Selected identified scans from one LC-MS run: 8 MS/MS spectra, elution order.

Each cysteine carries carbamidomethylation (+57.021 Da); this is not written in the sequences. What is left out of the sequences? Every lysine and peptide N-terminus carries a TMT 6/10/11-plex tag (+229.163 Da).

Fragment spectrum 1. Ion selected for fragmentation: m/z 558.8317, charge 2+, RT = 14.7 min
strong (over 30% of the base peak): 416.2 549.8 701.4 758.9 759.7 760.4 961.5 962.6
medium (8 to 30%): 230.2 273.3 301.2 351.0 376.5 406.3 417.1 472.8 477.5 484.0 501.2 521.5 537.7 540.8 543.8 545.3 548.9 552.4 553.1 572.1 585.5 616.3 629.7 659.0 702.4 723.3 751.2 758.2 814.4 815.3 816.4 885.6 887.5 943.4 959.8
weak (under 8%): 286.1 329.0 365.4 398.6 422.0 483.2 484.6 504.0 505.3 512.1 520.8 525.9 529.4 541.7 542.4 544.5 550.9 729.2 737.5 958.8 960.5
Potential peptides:
1) ASLAEIAGR	almost certain, 99%
Identified fragments:
701.4  b(5)
549.8  prec-H2O++
416.2  y(4)
814.4  b(6)
816.4  y(8)
301.2  b(1)
702.4  b(5) isotope
501.2  b(3)
417.1  y(4) isotope
273.3  a(1) or y(5)++
616.3  y(6)
545.3  y(5)
815.3  b(6) isotope
483.2  b(3)-H2O
286.1  y(3)-NH3

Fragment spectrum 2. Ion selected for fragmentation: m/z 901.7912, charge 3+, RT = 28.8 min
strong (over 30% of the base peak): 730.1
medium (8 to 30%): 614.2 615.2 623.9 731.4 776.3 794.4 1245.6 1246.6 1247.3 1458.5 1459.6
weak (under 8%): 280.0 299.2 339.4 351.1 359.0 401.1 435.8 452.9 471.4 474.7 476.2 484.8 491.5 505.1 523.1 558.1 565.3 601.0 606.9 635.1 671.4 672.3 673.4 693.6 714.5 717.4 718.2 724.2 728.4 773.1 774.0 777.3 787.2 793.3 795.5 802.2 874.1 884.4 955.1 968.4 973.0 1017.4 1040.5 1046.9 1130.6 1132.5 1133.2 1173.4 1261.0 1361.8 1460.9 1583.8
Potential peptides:
1) MSGTSTPGPSLPPPGAAPEAGPSAPSR	highly likely, 90%
Identified fragments:
730.1  y(16)++
1245.6  b(11)
614.2  y(6)
1246.6  b(11) isotope
1458.5  y(16)
776.3  b(6)-H2O
623.9  y(14)-H2O++
615.2  y(6) isotope
794.4  b(6)
484.8  y(10)++
968.4  y(10)
1361.8  y(15)
777.3  b(6)-H2O isotope
1132.5  b(10)
359.0  y(3)
795.5  b(6) isotope

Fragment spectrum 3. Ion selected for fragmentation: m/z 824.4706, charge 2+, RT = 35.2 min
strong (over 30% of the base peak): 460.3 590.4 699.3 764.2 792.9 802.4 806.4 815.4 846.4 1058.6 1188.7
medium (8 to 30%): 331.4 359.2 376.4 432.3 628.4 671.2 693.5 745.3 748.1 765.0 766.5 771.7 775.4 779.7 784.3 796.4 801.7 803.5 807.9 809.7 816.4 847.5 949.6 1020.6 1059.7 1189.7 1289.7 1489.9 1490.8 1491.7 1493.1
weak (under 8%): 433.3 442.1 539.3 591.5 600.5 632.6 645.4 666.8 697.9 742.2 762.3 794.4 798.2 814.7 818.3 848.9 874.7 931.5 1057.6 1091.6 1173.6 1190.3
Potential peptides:
1) ETPAAFPDTIK	almost certain, 99%
Identified fragments:
802.4  y(5)
590.4  y(3)
1188.7  y(9)
846.4  b(6)
815.4  prec-H2O++
699.3  b(5)
460.3  b(2)
1058.6  b(8)
359.2  b(1)
1189.7  y(9) isotope
949.6  y(6)
376.4  y(1)
803.5  y(5) isotope
628.4  b(4)
847.5  b(6) isotope
1059.7  b(8) isotope
1289.7  y(10)
1020.6  y(7)
331.4  a(1)
432.3  a(2)
539.3  b(3)-H2O
591.5  y(3) isotope
931.5  y(6)-H2O
442.1  b(2)-H2O
645.4  y(10)++
1091.6  y(8)

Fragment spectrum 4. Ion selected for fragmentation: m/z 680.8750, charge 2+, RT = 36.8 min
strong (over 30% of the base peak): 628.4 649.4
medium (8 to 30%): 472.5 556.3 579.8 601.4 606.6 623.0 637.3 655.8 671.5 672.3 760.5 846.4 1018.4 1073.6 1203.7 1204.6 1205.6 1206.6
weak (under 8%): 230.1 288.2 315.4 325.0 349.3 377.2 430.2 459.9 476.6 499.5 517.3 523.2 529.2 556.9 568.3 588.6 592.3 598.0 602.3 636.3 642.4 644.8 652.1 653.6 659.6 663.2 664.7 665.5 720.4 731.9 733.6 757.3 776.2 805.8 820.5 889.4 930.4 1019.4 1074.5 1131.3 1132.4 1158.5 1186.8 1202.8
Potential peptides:
1) LEEMNINIR	almost certain, 99%
Identified fragments:
760.5  y(6)
1073.6  b(7)
601.4  b(3)
846.4  b(5)
1018.4  y(8)
472.5  b(2)
1074.5  b(7) isotope
1019.4  y(8) isotope
602.3  b(3) isotope
1186.8  b(8)
288.2  y(2)
889.4  y(7)

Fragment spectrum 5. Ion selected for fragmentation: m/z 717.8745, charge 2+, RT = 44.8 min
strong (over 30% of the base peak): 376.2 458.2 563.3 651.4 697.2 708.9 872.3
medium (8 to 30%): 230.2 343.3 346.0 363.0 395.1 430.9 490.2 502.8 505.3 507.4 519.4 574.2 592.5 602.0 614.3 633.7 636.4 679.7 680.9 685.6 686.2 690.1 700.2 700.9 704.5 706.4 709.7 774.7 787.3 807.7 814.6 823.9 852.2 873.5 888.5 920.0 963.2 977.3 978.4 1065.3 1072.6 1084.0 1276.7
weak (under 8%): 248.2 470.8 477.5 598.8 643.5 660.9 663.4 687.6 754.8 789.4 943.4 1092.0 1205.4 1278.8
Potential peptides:
1) LDWLDAETSR	highly likely, 95%
Identified fragments:
563.3  y(5)
872.3  b(5)
708.9  prec-H2O++
458.2  b(2)
977.3  y(8)
873.5  b(5) isotope
363.0  y(3)
978.4  y(8) isotope
346.0  y(3)-NH3
943.4  b(6)

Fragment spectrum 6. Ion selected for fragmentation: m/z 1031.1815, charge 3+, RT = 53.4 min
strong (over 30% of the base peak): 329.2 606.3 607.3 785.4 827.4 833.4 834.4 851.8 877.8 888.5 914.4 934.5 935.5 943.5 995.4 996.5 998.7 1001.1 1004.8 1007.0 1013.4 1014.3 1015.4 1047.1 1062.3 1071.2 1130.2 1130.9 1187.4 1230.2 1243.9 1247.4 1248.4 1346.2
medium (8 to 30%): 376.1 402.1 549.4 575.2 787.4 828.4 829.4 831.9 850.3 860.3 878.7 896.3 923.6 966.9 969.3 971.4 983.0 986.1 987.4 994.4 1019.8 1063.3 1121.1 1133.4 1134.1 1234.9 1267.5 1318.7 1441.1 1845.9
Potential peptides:
1) VPADQSPAGSGAYEDVAGGAQTGGLGFNLR	highly likely, 90%
Identified fragments:
606.3  y(5)
833.4  y(8)
827.4  b(6)
995.4  b(8)
934.5  y(9)
996.5  b(8) isotope
1015.4  b(20)++
329.2  b(1)
1130.2  b(22)++
1187.4  b(24)++
1243.9  b(25)++
607.3  y(5) isotope
834.4  y(8) isotope
1121.1  b(22)-H2O++
1133.4  y(24)++ or y(11)
1318.7  y(14)
831.9  y(17)++
828.4  b(6) isotope
402.1  y(3)
971.4  b(19)-H2O++ or b(19)-NH3++
549.4  y(4)
1267.5  b(12)

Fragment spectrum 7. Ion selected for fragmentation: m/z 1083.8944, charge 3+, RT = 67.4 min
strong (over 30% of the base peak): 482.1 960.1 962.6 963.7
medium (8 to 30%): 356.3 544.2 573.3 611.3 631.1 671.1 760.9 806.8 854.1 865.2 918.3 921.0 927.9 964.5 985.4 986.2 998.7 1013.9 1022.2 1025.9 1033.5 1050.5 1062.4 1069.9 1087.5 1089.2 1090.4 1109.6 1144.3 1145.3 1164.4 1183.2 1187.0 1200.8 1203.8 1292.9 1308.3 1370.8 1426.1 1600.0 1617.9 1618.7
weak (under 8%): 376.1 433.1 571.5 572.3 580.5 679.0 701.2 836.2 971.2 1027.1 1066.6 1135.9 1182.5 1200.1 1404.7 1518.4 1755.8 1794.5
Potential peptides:
1) QSVNVESILGNSCDPEEEAPPPVPVK	highly likely, 90%
Identified fragments:
482.1  y(7)++
962.6  y(7)
963.7  y(7) isotope
1025.9  y(17)++
1617.9  b(13)
1033.5  y(8)
1370.8  b(11)
1618.7  b(13) isotope
544.2  b(3)
376.1  y(1)
572.3  y(3)
971.2  b(16)-H2O++

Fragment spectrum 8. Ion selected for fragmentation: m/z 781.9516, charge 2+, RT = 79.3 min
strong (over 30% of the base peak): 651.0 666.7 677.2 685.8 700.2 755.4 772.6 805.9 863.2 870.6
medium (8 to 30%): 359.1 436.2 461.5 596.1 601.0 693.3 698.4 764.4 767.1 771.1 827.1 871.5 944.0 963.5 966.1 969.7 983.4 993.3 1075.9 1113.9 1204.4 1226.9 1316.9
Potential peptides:
1) EELVAVLELYR	almost certain, 98%
Identified fragments:
863.2  y(7)
772.6  prec-H2O++
700.2  b(4)
771.1  b(5)
693.3  y(5)
1204.4  y(10)
983.4  b(7)
359.1  b(1)
601.0  b(3)

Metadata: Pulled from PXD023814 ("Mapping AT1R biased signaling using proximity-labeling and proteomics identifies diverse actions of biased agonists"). The sample is from Homo sapiens. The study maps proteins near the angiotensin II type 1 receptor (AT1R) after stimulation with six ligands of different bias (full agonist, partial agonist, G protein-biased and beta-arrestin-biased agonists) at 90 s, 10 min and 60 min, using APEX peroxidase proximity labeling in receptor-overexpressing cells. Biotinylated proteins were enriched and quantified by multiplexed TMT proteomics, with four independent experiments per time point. Recorded for this sample: material: cells (streptavidin-enriched proximity-labeled proteins); genotype: doxycycline-inducible AT1R-APEX overexpression; extract: biotin-streptavidin enrichment; method: TMT multiplexed labeling, Orbitrap. Proteins were digested with trypsin. MS2 fragmentation method: CID. MS2 resolution: low (0.5 m/z tolerance).